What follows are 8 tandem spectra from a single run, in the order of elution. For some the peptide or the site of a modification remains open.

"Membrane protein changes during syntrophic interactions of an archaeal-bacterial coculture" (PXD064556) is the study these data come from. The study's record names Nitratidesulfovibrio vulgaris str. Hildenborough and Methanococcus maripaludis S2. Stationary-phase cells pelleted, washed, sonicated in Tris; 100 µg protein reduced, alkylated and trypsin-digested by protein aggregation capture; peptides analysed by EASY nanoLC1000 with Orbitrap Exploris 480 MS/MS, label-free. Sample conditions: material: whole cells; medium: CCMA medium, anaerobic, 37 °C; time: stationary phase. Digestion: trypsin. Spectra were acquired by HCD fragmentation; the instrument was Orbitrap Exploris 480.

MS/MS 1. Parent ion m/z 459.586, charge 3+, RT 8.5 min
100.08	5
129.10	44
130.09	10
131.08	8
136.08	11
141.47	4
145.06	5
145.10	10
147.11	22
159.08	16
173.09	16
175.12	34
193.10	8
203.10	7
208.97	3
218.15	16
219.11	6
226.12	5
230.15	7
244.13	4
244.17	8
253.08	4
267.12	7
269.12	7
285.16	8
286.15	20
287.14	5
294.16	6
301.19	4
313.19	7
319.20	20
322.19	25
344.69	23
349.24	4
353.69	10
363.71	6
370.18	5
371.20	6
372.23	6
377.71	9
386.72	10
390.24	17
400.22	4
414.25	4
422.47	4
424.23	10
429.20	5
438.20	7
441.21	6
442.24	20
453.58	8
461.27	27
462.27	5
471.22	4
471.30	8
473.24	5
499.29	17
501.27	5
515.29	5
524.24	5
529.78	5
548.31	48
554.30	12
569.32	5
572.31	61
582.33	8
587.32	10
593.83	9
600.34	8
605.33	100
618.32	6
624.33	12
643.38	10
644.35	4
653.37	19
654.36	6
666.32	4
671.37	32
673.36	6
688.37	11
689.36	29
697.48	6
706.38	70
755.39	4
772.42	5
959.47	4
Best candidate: ATKVN[Deamidated]GVTGSAATAK
Probability: 98%
PTMs: deamidation on N5; Molecular formula: C57H101N17O22; Order not fixed by the main ion series: A1-T2, V4-N5
Explained peaks:
| m/z | ion |
|---|---|
| 605.33 | y7+ |
| 706.38 | y8+ |
| 572.31 | b6+ |
| 548.31 | y6+ |
| 129.10 | y1-H2O+ |
| 671.37 | b7+ |
| 461.27 | y5+ |
| 344.69 | y8-H2O++ |
| 147.11 | y1+ |
| 319.20 | y3+ |
| 390.24 | y4+ |
| 159.08 | TG internal |
| 218.15 | y2+ |
| 173.09 | b2+ |
| 554.30 | b6-H2O+ |
| 688.37 | y8-H2O+ |
| 145.10 | a2+ |
| 587.32 | y7-H2O+ |
| 353.69 | y8++ |
| 643.38 | a7+ |
| 130.09 | y1-NH3+ |
| 386.72 | b8++ |
| 593.83 | y13-H2O++ |
| 377.71 | b8-H2O++ |
| 453.58 | p-H2O+++ |
| 131.08 | TG-CO internal |
| 230.15 | TK internal |
| 371.20 | VN[Deamidated]GV internal |
| 294.16 | y7-H2O++ |
| 372.23 | y4-H2O+ |
| 515.29 | b5+ |
| 145.06 | GS internal |
| 772.42 | b8+ |
| 287.14 | GSAA internal |
| 529.78 | b12++ |
| 644.35 | y14-H2O++ |
| 301.19 | b3+ |

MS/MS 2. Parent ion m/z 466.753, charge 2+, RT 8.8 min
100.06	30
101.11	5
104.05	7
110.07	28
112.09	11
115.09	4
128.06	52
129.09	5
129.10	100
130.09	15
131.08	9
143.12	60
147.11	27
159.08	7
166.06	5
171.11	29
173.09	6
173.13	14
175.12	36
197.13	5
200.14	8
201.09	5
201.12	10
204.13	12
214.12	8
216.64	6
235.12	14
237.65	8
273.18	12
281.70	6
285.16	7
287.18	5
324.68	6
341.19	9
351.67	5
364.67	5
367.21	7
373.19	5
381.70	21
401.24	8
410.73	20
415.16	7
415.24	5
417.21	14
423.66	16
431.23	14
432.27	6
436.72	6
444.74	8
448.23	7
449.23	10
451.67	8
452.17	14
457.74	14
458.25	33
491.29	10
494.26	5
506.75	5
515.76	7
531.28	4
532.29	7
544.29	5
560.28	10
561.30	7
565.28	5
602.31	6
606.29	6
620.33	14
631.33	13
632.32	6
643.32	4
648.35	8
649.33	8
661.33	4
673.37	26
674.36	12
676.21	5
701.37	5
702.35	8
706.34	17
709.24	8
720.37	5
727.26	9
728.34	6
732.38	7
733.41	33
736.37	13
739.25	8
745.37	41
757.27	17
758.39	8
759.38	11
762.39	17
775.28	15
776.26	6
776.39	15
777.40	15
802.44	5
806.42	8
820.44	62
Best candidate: AVNSETRR
Probability: 99%
PTMs: none; Molecular formula: C36H65N15O14; Cleavage: one end was not made by the enzyme; Order not fixed by the main ion series: S4-E5, T6-R7
Explained peaks:
| m/z | ion |
|---|---|
| 143.12 | a2+ |
| 175.12 | y1+ |
| 171.11 | b2+ |
| 381.70 | y6++ |
| 762.39 | y6+ |
| 431.23 | y7++ |
| 457.74 | p-H2O++ |
| 112.09 | Imm-R-NH3 |
| 648.35 | y5+ |
| 285.16 | b3+ |
| 324.68 | y5++ |
| 432.27 | y3+ |
| 373.19 | y6-NH3++ |
| 544.29 | y4-NH3+ |
| 415.24 | y3-NH3+ |

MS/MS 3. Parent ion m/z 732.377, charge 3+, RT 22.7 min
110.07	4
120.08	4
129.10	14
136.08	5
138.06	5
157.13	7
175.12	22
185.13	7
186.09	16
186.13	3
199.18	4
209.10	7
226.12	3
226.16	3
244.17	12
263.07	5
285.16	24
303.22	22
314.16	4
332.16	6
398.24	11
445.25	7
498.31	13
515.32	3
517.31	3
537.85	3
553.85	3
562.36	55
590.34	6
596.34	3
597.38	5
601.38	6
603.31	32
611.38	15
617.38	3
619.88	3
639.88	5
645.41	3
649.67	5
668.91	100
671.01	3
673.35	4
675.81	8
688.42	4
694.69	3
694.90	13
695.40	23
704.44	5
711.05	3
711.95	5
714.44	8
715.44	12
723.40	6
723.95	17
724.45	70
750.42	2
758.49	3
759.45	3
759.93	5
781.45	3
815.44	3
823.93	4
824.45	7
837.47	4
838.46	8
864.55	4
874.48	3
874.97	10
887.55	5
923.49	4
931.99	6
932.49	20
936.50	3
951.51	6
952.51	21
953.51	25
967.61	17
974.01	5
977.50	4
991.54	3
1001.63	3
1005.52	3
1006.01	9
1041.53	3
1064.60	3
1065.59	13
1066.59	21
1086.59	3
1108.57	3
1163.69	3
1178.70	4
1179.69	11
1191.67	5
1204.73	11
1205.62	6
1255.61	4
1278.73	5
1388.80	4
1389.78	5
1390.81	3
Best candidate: LAM[Oxidation]DTEEPQYLELKVDKR via the M+1 peak
Probability: 80%
Not ruled out: LAM[Oxidation]DTEEPQ[Deamidated]YLELKVDKR (10%)
Explained peaks, taking the likeliest candidate:
| m/z | ion |
|---|---|
| 695.40 | y11++ isotope |
| 303.22 | y2+ |
| 175.12 | y1+ |
| 932.49 | y15++ isotope |
| 694.90 | y11++ |
| 874.97 | y14++ isotope |
| 157.13 | a2+ |
| 185.13 | b2+ |
| 332.16 | b3+ |
| 931.99 | y15++ |
| 136.08 | Imm-Y |
| 887.55 | y7+ |
| 923.49 | y15-NH3++ |
| 823.93 | y13++ |
| 314.16 | b3-H2O+ |
| 1388.80 | y11+ |
| 758.49 | y6+ |
| 874.48 | y14++ |
| 815.44 | y13-NH3++ |
| 1163.69 | y9+ |
| 645.41 | y5+ |
| 1005.52 | y16++ |
| 517.31 | y4+ |
| 750.42 | y12-H2O++ |

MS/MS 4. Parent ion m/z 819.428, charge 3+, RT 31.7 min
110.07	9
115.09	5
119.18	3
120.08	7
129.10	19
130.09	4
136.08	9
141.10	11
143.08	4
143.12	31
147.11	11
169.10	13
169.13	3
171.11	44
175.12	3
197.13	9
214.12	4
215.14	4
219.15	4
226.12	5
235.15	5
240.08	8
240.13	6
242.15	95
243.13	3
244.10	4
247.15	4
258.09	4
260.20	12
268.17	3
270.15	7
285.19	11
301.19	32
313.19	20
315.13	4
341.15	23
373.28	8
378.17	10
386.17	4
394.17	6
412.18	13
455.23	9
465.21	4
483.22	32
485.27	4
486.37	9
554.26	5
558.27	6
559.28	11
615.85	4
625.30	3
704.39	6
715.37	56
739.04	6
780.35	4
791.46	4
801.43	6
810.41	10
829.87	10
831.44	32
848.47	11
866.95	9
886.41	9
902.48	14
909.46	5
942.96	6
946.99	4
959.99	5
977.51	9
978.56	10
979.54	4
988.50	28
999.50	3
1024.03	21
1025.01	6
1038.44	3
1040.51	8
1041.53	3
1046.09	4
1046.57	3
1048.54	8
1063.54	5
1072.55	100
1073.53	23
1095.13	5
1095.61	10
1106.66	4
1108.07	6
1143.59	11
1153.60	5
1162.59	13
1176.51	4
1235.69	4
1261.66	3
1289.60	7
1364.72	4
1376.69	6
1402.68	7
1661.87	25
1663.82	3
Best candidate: AVAAPAGDAAPAEEEKTEFDIILK
Probability: 99%
PTMs: none; Molecular formula: C109H174N26O38; Cleavage: one end was not made by the enzyme; Order not fixed by the main ion series: A1-V2, P11-E14, T17-D20
Explained peaks:
| m/z | ion |
|---|---|
| 1072.55 | y20++ |
| 242.15 | b3+ |
| 171.11 | b2+ |
| 483.22 | PAGDAA internal |
| 831.44 | y14++ |
| 143.12 | a2+ |
| 988.50 | y18++ |
| 1661.87 | y14+ |
| 341.15 | PAGD internal |
| 1024.03 | y19++ |
| 313.19 | b4+ |
| 129.10 | y1-H2O+ |
| 902.48 | y16++ |
| 412.18 | PAGDA internal |
| 169.10 | AP internal |
| 260.20 | y2+ |
| 285.19 | a4+ |
| 147.11 | y1+ |
| 1143.59 | y22++ |
| 141.10 | AP-CO internal |
| 978.56 | y8+ |
| 378.17 | TEF internal |
| 486.37 | y4+ |
| 866.95 | y15++ |
| 373.28 | y3+ |
| 120.08 | Imm-F |
| 739.04 | y21+++ |
| 1108.07 | y21++ |
| 240.13 | AAP internal |
| 1063.54 | y20-H2O++ |
| 959.99 | y17++ |
| 226.12 | PAG internal |
| 115.09 | AA-CO internal |
| 1106.66 | y9+ |
| 315.13 | AGDA internal |
| 1235.69 | y10+ |
| 143.08 | AA internal |
| 244.10 | AGD internal |
| 130.09 | y1-NH3+ |

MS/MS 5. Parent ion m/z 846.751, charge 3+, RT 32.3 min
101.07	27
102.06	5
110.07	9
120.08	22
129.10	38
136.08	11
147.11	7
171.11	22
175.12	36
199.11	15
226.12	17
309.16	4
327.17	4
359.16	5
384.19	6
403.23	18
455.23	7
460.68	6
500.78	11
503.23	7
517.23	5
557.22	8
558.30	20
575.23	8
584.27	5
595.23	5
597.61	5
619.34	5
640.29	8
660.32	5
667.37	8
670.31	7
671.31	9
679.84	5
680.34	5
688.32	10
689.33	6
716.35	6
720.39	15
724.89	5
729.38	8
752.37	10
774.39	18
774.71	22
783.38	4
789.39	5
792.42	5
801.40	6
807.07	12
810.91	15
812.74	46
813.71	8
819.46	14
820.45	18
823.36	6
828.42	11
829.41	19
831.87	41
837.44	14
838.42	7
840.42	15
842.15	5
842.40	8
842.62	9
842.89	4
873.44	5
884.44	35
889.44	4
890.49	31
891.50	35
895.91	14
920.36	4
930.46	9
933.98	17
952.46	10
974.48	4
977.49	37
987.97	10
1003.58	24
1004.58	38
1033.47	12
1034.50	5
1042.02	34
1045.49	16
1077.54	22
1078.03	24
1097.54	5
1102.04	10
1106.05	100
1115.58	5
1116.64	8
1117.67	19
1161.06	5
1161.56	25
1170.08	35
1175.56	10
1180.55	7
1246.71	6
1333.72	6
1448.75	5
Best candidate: TPQGAESVFYVQDDRVINDLDR via the M+1 peak
Probability: 99%
PTMs: none; Molecular formula: C109H169N31O39; Order not fixed by the main ion series: Q12-D13, R15-D19, L20-D21
Explained peaks:
| m/z | ion |
|---|---|
| 1106.05 | y19++ |
| 812.74 | y21+++ |
| 977.49 | y16++ |
| 175.12 | y1+ |
| 1170.08 | y20++ |
| 884.44 | y14++ |
| 1042.02 | y17++ |
| 101.07 | Imm-Q |
| 1161.56 | b11-H2O+ |
| 1077.54 | y18++ |
| 120.08 | Imm-F |
| 171.11 | a2+ |
| 558.30 | y9++ |
| 403.23 | y3+ |
| 933.98 | y15++ |
| 840.42 | p-H2O+++ |
| 199.11 | b2+ |
| 810.91 | y13++ |
| 136.08 | Imm-Y |
| 500.78 | y8++ |
| 671.31 | b7+ |
| 729.38 | y12++ |
| 455.23 | b5+ |
| 384.19 | b4+ |
| 1097.54 | y19-NH3++ |
| 1161.06 | y20-H2O++ |
| 680.34 | y11++ isotope |
| 584.27 | b6+ |
| 679.84 | y11++ |
| 1115.58 | y9+ |
| 102.06 | Imm-E |
| 327.17 | b3+ |
| 309.16 | b3-H2O+ |

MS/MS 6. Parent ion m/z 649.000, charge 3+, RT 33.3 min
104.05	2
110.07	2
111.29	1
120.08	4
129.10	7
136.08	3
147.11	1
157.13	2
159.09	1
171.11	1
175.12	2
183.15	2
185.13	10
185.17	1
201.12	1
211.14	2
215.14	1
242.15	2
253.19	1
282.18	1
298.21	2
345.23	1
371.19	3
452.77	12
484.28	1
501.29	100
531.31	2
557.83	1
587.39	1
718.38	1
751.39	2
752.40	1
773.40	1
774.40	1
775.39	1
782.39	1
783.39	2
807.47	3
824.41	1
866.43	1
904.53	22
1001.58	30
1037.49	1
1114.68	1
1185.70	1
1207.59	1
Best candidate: GVMLTHVGIGNN[Deamidated]GYWIGR
Probability: 85%
PTMs: deamidation on N12; Molecular formula: C87H133N25O24S; Order not fixed by the main ion series: G1-V7, G8-I9, G10-N11, G13-Y14, I16-G17
Explained peaks:
| m/z | ion |
|---|---|
| 129.10 | a2+ |
| 136.08 | Imm-Y |
| 175.12 | y1+ |
| 751.39 | y6+ |
| 104.05 | Imm-M |
| 531.31 | y4+ |
| 110.07 | Imm-H |
| 1037.49 | y9+ |
| 1207.59 | y11+ |
| 159.09 | Imm-W |
| 345.23 | y3+ |
| 866.43 | y7+ |

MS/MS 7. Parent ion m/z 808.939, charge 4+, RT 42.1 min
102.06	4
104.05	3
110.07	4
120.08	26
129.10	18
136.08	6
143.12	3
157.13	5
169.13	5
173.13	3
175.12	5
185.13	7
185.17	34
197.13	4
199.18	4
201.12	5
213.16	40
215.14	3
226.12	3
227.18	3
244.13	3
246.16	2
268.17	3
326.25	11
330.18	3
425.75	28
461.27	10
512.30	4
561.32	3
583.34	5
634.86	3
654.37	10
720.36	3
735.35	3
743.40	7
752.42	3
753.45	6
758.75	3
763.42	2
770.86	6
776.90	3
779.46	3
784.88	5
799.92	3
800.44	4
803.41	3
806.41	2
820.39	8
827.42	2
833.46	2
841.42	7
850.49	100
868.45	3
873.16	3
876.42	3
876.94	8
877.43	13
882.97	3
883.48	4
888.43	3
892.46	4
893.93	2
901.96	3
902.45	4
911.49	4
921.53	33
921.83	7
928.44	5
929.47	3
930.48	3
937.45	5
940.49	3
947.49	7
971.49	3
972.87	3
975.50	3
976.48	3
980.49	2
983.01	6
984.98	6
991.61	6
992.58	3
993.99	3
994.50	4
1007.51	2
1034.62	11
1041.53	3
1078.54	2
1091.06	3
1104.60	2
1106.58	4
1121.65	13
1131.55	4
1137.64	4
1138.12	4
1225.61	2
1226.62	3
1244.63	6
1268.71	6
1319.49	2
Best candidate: VLIVSH[Oxidation]LGRPVEGEFDEAFSLAPVAAHLSR
Probability: 65%
Explained peaks:
| m/z | ion |
|---|---|
| 850.49 | y8+ |
| 213.16 | b2+ |
| 185.17 | a2+ |
| 921.53 | y9+ |
| 425.75 | y8++ |
| 120.08 | Imm-F |
| 1121.65 | y11+ |
| 326.25 | b3+ |
| 1034.62 | y10+ |
| 654.37 | y6+ |
| 461.27 | y9++ |
| 743.40 | b14-NH3++ |
| 947.49 | b17++ |
| 983.01 | b18++ |
| 1268.71 | y12+ |
| 753.45 | y7+ |
| 991.61 | b9+ |
| 583.34 | y5+ |
| 201.12 | SL internal |
| 175.12 | y1+ |
| 169.13 | PV-CO internal |
| 512.30 | y4+ |
| 197.13 | PV internal |
| 199.18 | LI-CO internal |
| 110.07 | Imm-H |
| 102.06 | Imm-E |
| 883.48 | b16++ isotope |
| 561.32 | y11++ |
| 882.97 | b16++ |
| 173.13 | SL-CO internal |
| 930.48 | y17++ |
| 634.86 | y12++ |
| 227.18 | LI internal |
| 1091.06 | b20-H2O++ |
| 268.17 | APV internal |
| 833.46 | y8-NH3+ |
| 1104.60 | y11-NH3+ |
| 1007.51 | y28+++ |

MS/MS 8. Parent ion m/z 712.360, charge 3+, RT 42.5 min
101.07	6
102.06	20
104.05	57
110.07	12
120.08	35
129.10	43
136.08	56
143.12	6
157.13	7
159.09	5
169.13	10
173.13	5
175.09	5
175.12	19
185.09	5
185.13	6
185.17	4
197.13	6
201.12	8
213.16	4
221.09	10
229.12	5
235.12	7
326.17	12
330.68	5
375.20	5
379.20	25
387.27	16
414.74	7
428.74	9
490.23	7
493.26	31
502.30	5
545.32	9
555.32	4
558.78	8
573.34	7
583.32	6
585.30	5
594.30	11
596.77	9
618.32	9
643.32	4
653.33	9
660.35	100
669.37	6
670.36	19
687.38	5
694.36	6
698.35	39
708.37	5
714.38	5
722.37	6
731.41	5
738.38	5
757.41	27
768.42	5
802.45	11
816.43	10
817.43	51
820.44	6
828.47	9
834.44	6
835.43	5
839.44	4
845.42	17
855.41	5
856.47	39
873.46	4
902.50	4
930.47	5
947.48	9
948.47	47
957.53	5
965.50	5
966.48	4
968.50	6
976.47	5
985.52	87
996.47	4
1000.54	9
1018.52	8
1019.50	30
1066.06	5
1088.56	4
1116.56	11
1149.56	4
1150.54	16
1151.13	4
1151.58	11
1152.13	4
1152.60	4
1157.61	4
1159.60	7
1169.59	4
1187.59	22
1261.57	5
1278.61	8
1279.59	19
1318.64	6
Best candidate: RQFLDPVEMAMFN[Ammonia-loss]ADVIR
Probability: 75%
Explained peaks:
| m/z | ion |
|---|---|
| 660.35 | b5+ |
| 985.52 | b8+ |
| 104.05 | Imm-M |
| 817.43 | y7+ |
| 948.47 | y8+ |
| 856.47 | b7+ |
| 120.08 | Imm-F |
| 493.26 | b8++ |
| 1019.50 | y9+ |
| 757.41 | b6+ |
| 379.20 | b6++ |
| 1187.59 | b10+ |
| 102.06 | Imm-E |
| 670.36 | y6+ |
| 1279.59 | y11+ |
| 175.12 | y1+ |
| 387.27 | y3+ |
| 1150.54 | y10+ |
| 326.17 | LDP internal |
| 1116.56 | b9+ |
| 594.30 | b10++ |
| 169.13 | PV-CO internal |
| 653.33 | y6-NH3+ |
| 428.74 | b7++ |
| 545.32 | b4+ |
| 201.12 | LD-CO internal |
| 558.78 | b9++ |
| 573.34 | y5+ |
| 1159.60 | a10+ |
| 197.13 | PV internal |
| 1318.64 | b11+ |
| 101.07 | Imm-Q |
| 502.30 | y4+ |
| 229.12 | LD internal |
| 1261.57 | y11-H2O+ |
| 330.68 | b5++ |
| 585.30 | b10-H2O++ |
| 957.53 | a8+ |
| 555.32 | y5-H2O+ |
| 839.44 | b7-NH3+ |
| 1088.56 | a9+ |
| 213.16 | VI internal |
| 185.17 | VI-CO internal |
| 1169.59 | b10-H2O+ |
| 643.32 | b5-NH3+ |